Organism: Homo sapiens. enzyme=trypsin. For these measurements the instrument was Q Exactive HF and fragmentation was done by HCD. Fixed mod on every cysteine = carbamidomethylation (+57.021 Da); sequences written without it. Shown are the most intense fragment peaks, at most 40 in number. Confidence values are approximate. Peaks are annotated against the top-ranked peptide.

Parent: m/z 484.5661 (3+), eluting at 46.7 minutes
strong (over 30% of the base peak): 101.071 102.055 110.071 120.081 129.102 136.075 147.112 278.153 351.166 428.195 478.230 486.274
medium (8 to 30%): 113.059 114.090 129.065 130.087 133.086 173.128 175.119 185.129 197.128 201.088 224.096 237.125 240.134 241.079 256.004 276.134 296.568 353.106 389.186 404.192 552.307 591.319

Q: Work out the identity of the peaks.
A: [(147.112, "y1"), (278.153, "y2"), (478.230, "y4"), (591.319, "y5"), (276.134, "b2"), (404.192, "b3"), (129.102, "y1-H2O"), (130.087, "y1-NH3"), (389.186, "y3-H2O"), (101.071, "Q immonium"), (102.055, "E immonium"), (120.081, "F immonium")]

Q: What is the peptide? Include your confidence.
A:
- FQQAQEELAEMK (almost certain)

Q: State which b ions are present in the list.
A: b2 and b3.

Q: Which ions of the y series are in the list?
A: y1, y2, y4 and y5.